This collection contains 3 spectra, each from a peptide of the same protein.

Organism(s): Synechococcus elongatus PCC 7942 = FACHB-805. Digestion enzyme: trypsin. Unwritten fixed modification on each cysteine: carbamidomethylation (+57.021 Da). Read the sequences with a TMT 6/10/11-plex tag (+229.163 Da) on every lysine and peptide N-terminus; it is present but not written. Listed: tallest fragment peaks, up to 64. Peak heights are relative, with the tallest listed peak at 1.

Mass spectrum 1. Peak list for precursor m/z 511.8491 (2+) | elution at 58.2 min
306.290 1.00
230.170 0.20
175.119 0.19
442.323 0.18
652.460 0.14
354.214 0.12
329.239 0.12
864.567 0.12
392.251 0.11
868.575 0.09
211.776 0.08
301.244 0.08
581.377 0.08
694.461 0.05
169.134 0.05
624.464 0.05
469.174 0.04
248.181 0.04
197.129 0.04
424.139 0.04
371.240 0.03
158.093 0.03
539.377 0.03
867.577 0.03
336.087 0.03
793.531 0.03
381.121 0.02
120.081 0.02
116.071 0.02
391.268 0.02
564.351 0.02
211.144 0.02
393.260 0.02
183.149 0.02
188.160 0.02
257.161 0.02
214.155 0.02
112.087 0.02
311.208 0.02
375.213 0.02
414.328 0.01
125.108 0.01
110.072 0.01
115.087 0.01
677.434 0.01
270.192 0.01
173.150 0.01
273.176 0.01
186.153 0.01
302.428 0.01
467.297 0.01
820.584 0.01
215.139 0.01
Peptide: VLPLPVR
How sure: 0.95
Peak identities: y1 at 175.119; y3 at 371.240; y5 at 581.377; y6 at 694.461; b1 at 329.239; b2 at 442.323; b3 at 539.377; b4 at 652.460; y1-NH3 at 158.093; y2-NH3 at 257.161; y3-NH3 at 354.214; y4-NH3 at 467.297; y5-NH3 at 564.351; y6-NH3 at 677.434; a1 at 301.244; a2 at 414.328; a4 at 624.464; imm(R-NH3) at 112.087; cleaved tag at 230.170

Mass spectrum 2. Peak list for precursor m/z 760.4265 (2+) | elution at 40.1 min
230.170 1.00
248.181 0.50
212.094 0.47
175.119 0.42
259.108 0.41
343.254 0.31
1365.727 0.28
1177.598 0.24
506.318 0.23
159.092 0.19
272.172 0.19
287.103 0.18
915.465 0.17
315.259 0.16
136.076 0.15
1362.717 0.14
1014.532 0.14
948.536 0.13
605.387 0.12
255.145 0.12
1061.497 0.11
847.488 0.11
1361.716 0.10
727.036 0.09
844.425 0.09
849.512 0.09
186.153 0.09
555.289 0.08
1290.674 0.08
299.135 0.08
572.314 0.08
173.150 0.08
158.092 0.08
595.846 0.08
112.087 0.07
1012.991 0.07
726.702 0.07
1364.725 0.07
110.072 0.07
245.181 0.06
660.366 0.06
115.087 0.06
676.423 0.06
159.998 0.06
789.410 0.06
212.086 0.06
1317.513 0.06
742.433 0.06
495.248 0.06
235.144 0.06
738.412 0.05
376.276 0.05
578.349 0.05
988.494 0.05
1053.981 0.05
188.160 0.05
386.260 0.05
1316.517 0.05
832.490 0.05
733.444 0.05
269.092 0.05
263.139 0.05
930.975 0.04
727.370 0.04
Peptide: LYVAGNTPNSVR
How sure: 0.99
Peak identities: y1 at 175.119; y5 at 572.314; y8 at 844.425; y9 at 915.465; y10 at 1014.532; y11 at 1177.598; b1 at 343.254; b2 at 506.318; b3 at 605.387; b4 at 676.423; b5 at 733.444; b6 at 847.488; b7 at 948.536; y1-NH3 at 158.092; y5-NH3 at 555.289; a1 at 315.259; internal-PNS at 299.135; imm(R-NH3) at 112.087; imm(Y) at 136.076; cleaved tag at 230.170

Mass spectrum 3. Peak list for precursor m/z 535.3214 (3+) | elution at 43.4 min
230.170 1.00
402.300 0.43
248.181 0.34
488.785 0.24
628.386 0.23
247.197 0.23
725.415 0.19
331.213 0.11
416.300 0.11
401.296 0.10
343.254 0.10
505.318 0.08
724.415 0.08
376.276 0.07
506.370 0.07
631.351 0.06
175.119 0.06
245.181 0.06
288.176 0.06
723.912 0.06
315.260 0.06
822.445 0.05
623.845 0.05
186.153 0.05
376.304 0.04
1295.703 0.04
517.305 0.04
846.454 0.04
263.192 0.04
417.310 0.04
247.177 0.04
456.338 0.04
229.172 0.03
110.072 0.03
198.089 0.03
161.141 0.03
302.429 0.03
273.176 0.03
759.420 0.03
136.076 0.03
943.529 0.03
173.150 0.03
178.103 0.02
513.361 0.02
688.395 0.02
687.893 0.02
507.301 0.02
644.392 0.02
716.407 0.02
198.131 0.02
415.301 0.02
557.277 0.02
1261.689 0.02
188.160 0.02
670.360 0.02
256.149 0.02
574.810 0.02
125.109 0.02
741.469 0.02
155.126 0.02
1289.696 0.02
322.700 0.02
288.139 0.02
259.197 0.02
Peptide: IIGDLSDREK
How sure: 0.99
Peak identities: y1 at 376.276; y2 at 505.318; y3^2 at 331.213; y6^2 at 488.785; y8^2 at 574.810; y9 at 1261.689; y9^2 at 631.351; b1 at 343.254; b2 at 456.338; b3 at 513.361; b4 at 628.386; b5 at 741.469; b7 at 943.529; y3-NH3 at 644.392; y3-NH3^2 at 322.700; y4-NH3 at 759.420; y5-NH3 at 846.454; a1 at 315.260; cleaved tag at 230.170

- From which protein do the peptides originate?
  Circadian clock oscillator protein KaiB (kaiB, Q79PF5).

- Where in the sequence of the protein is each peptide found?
  LYVAGNTPNSVR (11-22), VLPLPVR (67-73), IIGDLSDREK (75-84).

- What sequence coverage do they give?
  Covered residues: 29/102 (28%).